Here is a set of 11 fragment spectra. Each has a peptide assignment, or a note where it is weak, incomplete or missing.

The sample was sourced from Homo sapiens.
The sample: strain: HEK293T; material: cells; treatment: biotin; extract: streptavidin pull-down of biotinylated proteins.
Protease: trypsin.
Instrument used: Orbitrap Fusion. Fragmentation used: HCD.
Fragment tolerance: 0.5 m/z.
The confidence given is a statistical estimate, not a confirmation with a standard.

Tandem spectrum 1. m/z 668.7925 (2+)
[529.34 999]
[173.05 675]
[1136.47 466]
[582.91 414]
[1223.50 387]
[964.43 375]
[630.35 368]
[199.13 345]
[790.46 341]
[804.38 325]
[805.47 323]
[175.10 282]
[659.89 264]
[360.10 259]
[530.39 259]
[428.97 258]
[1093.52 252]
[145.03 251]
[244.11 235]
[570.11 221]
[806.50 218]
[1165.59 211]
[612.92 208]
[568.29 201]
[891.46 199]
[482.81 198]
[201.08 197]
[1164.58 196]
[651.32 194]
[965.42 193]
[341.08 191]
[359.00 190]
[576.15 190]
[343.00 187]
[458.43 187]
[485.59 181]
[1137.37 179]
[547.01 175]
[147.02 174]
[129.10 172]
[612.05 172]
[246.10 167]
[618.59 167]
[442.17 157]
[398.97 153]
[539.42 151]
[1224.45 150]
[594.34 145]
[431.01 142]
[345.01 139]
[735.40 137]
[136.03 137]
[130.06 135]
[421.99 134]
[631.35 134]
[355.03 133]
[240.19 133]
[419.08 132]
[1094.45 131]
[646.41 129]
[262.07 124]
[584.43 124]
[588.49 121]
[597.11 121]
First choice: LSGDC[Propionamide]C[Carbamidomethyl]TPWAR
Probability: 0.90
Intensity explained: 40%
Peaks accounted for: a2 = 173.05 | y1 = 175.10 | b2 = 201.08 | b3-H2O = 240.19 | y2 = 246.10 | y7(2+) = 482.81 | y4 = 529.34 | y4 13C = 530.39 | y5 = 630.35 | y5 13C = 631.35 | prec-H2O(2+) = 659.89 | y6 = 790.46 | y7 = 964.43 | y7 13C = 965.42 | y9 = 1136.47 | y9 13C = 1137.37 | y10 = 1223.50 | y10 13C = 1224.45

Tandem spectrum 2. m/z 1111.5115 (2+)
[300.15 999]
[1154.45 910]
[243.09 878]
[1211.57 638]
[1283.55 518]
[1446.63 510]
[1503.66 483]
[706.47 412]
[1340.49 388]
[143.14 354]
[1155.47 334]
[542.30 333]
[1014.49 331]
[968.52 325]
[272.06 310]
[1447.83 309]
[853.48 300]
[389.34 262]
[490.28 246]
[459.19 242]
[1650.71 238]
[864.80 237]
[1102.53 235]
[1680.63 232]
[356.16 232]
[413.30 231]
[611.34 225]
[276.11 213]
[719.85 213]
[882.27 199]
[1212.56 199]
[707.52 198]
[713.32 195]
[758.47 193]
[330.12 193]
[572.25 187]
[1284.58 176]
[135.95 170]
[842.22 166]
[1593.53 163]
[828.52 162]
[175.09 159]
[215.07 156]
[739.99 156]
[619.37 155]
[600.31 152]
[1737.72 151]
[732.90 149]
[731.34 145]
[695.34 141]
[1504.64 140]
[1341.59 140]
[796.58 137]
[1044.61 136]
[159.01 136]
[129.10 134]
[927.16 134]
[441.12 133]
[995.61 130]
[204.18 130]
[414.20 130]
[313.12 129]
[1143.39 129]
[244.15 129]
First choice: IEIESFYEGE[Carbamidomethyl]DFSETLTR
Probability: 0.30
Other candidates: IEIE[Carbamidomethyl]SFYEGEDFSETLTR (0.10); IE[Carbamidomethyl]IESFYEGEDFSETLTR (0.10); IEIESFYE[Carbamidomethyl]GEDFSETLTR (0.10)
Peaks accounted for under the best match: Imm-Y = 135.95 | y1 = 175.09 | a2 = 215.07 | b2 = 243.09 | y2 = 276.11 | b3 = 356.16 | y3 = 389.34 | y4 = 490.28 | b5 = 572.25 | y5 = 619.37 | y6 = 706.47 | y6 13C = 707.52 | y7 = 853.48 | b7 = 882.27 | y8 = 968.52 | prec-H2O(2+) = 1102.53 | y9 = 1154.45 | y9 13C = 1155.47 | y10 = 1211.57 | y10 13C = 1212.56 | y11 = 1340.49 | y11 13C = 1341.59 | y12 = 1503.66 | y12 13C = 1504.64 | y13 = 1650.71 | y14 = 1737.72

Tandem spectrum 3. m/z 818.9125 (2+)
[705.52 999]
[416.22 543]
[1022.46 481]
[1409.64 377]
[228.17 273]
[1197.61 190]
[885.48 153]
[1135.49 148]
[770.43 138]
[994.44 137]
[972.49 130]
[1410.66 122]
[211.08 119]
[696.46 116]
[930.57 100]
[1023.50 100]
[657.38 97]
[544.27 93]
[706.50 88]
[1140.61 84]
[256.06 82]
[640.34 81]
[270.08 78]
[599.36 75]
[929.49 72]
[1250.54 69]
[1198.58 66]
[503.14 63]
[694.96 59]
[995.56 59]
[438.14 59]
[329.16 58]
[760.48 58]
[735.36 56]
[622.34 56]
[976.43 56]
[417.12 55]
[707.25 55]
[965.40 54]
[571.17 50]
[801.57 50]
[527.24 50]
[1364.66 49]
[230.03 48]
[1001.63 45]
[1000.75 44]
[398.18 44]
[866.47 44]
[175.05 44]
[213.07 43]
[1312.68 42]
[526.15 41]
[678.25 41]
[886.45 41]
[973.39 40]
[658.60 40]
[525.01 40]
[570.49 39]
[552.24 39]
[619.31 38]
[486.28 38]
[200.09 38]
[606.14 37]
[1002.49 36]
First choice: VQPDGPASN[Deamidated]LLQPGDK
Probability: 0.98
Intensity explained: 60%
Peaks accounted for: a2 = 200.09 | b2-NH3 = 211.08 | b2 = 228.17 | y4-H2O = 398.18 | y4 = 416.22 | y4 13C = 417.12 | y5-NH3 = 527.24 | y5 = 544.27 | y12(2+) = 599.36 | y6-NH3 = 640.34 | y6 = 657.38 | y14-H2O(2+) = 696.46 | y14(2+) = 705.52 | b8-NH3 = 735.36 | y7 = 770.43 | y8 = 885.48 | y8 13C = 886.45 | y9 = 972.49 | y9 13C = 973.39 | y11 = 1140.61 | y12 = 1197.61 | y12 13C = 1198.58 | y13 = 1312.68 | y14 = 1409.64 | y14 13C = 1410.66

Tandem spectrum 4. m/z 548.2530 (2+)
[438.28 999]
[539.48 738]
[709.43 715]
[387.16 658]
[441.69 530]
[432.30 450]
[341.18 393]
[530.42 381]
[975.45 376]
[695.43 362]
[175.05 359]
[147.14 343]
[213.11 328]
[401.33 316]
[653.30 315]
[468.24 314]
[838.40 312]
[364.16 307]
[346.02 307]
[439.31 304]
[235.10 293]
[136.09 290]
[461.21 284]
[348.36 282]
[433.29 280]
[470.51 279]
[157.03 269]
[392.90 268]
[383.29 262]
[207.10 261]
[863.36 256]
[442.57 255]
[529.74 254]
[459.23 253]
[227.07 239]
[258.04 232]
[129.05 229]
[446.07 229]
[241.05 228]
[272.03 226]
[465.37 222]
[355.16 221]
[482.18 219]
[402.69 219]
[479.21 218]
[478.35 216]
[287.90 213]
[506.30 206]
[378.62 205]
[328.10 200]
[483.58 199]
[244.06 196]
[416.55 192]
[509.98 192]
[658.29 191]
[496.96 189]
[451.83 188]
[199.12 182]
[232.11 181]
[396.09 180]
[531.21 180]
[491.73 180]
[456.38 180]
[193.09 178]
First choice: C[Carbamidomethyl]PEPC[Propionamide]PPPK
Probability: 0.75
Peaks accounted for: y1-H2O = 129.05 | y1 = 147.14 | y2 = 244.06 | b2 = 258.04 | y3 = 341.18 | y6(2+) = 355.16 | b3 = 387.16 | y4 = 438.28 | y4 13C = 439.31 | y8(2+) = 468.24 | prec-H2O(2+) = 539.48 | b5 = 658.29 | y6 = 709.43 | y7 = 838.40

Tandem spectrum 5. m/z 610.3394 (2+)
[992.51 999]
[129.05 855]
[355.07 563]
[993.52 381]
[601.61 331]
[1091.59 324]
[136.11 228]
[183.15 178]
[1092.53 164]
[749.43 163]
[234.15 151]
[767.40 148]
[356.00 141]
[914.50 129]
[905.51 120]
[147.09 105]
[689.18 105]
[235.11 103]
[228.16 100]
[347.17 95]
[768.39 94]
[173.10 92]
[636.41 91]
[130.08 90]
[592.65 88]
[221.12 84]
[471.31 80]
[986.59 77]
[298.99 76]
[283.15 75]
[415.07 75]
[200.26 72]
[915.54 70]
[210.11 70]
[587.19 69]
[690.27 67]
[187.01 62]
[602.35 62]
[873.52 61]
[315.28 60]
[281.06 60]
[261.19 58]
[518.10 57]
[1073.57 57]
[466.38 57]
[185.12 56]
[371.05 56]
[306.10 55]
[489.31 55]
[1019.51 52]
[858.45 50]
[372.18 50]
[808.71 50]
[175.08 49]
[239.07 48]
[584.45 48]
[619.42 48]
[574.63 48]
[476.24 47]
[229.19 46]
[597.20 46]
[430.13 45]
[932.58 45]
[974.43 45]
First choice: KAC[Propionamide]LSALSEVK
Probability: 0.65
Peaks accounted for: y1-H2O = 129.05 | y1 = 147.09 | b2-NH3 = 183.15 | b2 = 200.26 | y2-H2O = 228.16 | prec-H2O(2+) = 601.61 | b9 = 974.43 | y10 = 1091.59 | y10 13C = 1092.53

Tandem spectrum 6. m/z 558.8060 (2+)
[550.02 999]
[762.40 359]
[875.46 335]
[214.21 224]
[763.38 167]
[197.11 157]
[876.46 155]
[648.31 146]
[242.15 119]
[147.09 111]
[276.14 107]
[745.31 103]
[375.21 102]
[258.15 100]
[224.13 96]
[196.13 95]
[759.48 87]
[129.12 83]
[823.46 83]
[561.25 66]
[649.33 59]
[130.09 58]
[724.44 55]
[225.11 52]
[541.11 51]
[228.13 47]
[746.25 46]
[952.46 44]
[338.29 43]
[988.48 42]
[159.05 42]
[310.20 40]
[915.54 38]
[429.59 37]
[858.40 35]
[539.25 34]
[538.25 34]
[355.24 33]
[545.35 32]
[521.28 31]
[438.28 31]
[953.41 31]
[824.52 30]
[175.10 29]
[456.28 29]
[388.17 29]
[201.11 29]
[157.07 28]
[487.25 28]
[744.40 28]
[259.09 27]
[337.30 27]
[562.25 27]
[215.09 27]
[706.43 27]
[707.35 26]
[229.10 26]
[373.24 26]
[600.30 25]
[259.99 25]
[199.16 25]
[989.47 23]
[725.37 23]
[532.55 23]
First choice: QQ[Deamidated]PFQNLLK
Probability: 0.95
Intensity explained: 43%
Peaks accounted for: y1-H2O = 129.12 | y1 = 147.09 | y2-H2O = 242.15 | b2 = 258.15 | y3 = 373.24 | y4 = 487.25 | prec-H2O(2+) = 550.02 | y6-NH3 = 745.31 | y6-NH3 13C = 746.25 | y6 = 762.40 | y6 13C = 763.38 | b8-H2O = 952.46 | y8 = 988.48 | y8 13C = 989.47

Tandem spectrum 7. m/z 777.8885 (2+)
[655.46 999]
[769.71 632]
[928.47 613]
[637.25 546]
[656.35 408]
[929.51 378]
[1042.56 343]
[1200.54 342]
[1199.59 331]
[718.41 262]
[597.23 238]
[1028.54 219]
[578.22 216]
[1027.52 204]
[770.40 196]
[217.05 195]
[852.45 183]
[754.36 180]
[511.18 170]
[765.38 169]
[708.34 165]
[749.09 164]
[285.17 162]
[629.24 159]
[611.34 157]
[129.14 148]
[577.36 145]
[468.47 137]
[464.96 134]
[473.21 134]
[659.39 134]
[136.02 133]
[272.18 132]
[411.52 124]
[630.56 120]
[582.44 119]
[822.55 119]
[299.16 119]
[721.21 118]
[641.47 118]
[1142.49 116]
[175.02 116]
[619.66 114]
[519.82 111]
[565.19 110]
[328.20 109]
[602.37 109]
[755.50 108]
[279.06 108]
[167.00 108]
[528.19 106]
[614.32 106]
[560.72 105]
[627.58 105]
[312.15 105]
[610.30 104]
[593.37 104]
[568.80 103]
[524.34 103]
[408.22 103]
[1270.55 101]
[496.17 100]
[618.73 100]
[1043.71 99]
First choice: LGNAGDVC[Propionamide]VPQASPR
Probability: 0.90
Intensity explained: 42%
Peaks accounted for: y1 = 175.02 | y2 = 272.18 | b3 = 285.17 | a4 = 328.20 | y8(2+) = 464.96 | b6-NH3 = 511.18 | b6 = 528.19 | b7-NH3 = 610.30 | y6 = 655.46 | y6 13C = 656.35 | y7 = 754.36 | y7 13C = 755.50 | prec-NH3(2+) = 769.71 | y8 = 928.47 | y8 13C = 929.51 | y9 = 1027.52 | y10 = 1142.49 | y11 = 1199.59 | y12 = 1270.55

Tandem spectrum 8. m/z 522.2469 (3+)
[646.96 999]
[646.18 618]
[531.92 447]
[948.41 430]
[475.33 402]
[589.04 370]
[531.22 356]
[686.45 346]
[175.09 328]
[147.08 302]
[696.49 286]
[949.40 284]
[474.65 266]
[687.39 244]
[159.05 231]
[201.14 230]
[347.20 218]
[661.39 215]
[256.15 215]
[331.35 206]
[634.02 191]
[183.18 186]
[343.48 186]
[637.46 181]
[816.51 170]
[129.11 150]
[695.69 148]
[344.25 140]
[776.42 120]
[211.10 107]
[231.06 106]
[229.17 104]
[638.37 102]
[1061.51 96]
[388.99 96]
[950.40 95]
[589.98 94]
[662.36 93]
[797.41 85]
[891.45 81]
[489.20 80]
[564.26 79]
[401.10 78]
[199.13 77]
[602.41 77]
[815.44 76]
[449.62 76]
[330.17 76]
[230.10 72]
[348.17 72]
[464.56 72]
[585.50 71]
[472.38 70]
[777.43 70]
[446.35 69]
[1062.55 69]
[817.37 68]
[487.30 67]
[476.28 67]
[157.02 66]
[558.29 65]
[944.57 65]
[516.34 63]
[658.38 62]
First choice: SSVN[Deamidated]DIGDDWKATR
Probability: 0.90
Intensity explained: 50%
Peaks accounted for: a2 = 147.08 | Imm-W = 159.05 | y1 or b2 = 175.09 | b3-H2O = 256.15 | y3-NH3 = 330.17 | y5(2+) = 331.35 | y3 = 347.20 | y6(2+) or b4 = 388.99 | y7(2+) = 446.35 | y8(2+) = 474.65 | y4 = 475.33 | y4 13C = 476.28 | prec-H2O(3+) = 516.34 | y9(2+) = 531.22 | y10(2+) = 589.04 | y11-H2O(2+) = 637.46 | y11(2+) = 646.18 | y5 = 661.39 | y5 13C = 662.36 | y12(2+) or b13(2+) = 695.69 | y6 = 776.42 | y6 13C = 777.43 | y7 = 891.45 | y8 = 948.41 | y8 13C = 949.40 | y9 = 1061.51 | y9 13C = 1062.55

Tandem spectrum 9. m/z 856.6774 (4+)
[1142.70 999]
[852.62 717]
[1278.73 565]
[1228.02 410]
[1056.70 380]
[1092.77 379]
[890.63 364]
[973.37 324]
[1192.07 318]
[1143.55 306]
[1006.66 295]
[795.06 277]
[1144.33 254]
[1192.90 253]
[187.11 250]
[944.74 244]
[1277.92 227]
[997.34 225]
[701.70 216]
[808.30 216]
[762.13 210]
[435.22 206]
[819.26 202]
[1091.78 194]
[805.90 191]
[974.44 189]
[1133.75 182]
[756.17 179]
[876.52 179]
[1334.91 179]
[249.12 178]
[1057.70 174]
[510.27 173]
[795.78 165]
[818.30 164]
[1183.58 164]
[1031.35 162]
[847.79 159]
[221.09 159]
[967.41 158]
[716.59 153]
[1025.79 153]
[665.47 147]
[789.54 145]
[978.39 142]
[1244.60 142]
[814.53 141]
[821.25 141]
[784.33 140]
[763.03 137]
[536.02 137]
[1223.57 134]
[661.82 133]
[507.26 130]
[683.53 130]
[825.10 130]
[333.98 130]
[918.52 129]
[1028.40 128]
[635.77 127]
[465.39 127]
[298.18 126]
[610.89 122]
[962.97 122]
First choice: GEFTGTYITAVTATSNEIKESPLHGTQNTIN[Deamidated]K
Probability: 0.45
Other candidates: GEFTGTYITAVTATSNEIKESPLHGTQN[Deamidated]TINK (0.40); GEFTGTYITAVTATSNEIKESPLHGTQ[Deamidated]NTINK (0.10)
Peaks accounted for under the best match: b2 = 187.11 | b3 = 333.98 | b4 = 435.22 | y9(2+) = 507.26 | b7 or y21-H2O(3+) = 756.17 | b16(2+) = 808.30 | y8 = 876.52 | y25(3+) = 890.63 | y26(3+) = 944.74 | y17(2+) = 962.97 | y27(3+) = 978.39 | y19(2+) = 1056.70 | y21(2+) = 1142.70 | y22(2+) = 1192.07 | y11 = 1223.57 | y23(2+) = 1228.02 | y25(2+) = 1334.91

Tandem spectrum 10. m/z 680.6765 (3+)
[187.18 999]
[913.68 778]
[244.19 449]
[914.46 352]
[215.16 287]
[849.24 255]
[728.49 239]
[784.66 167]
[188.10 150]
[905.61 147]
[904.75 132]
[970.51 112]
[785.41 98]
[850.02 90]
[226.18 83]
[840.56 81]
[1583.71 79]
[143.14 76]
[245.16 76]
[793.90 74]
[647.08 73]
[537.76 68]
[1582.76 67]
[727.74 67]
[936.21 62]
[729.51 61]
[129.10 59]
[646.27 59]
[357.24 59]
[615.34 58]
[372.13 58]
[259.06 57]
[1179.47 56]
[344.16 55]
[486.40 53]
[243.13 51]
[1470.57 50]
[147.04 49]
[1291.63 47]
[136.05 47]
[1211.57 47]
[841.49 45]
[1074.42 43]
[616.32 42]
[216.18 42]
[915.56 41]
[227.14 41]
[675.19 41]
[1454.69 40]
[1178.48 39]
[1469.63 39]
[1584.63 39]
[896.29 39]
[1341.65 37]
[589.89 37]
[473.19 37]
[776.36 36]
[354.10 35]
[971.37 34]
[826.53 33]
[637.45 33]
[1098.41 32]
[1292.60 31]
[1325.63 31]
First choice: TLEELYLDANQIEELPK, carrying a sodium ion in place of a proton (+21.982 Da) at an undetermined site
Probability: 0.90
Peaks accounted for: y1-H2O = 129.10 | Imm-Y = 136.05 | y1 = 147.04 | a2 = 187.18 | b2 = 215.16 | y2-H2O = 226.18 | y2 = 244.19 | b3 = 344.16 | y3 = 357.24 | b4 = 473.19 | y4 = 486.40 | y10(2+) = 589.89 | y5 = 615.34 | y11(2+) = 646.27 | y6 = 728.49 | y6 13C = 729.51 | y13(2+) = 784.66 | y14(2+) = 849.24 | y15-H2O(2+) = 904.75 | y15(2+) = 913.68 | y8 = 970.51 | y8 13C = 971.37 | y10 = 1178.48 | y11 = 1291.63 | y11 13C = 1292.60 | y12 = 1454.69

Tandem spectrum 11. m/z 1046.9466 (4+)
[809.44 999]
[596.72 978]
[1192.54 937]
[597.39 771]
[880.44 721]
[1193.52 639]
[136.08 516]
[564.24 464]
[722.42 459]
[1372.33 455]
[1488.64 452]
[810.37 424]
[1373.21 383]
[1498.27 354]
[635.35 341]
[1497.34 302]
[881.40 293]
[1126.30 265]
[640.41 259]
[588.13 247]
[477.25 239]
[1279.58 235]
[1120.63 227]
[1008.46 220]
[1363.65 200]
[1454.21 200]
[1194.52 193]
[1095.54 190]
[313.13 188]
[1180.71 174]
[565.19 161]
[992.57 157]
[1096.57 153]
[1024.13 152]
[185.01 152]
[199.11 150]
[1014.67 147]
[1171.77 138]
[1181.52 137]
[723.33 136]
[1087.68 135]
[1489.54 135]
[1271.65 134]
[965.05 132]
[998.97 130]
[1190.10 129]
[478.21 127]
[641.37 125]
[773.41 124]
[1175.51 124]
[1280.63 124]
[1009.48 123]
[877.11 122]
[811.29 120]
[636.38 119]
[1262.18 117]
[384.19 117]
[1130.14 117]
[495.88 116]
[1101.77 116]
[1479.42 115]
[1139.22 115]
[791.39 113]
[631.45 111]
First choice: none found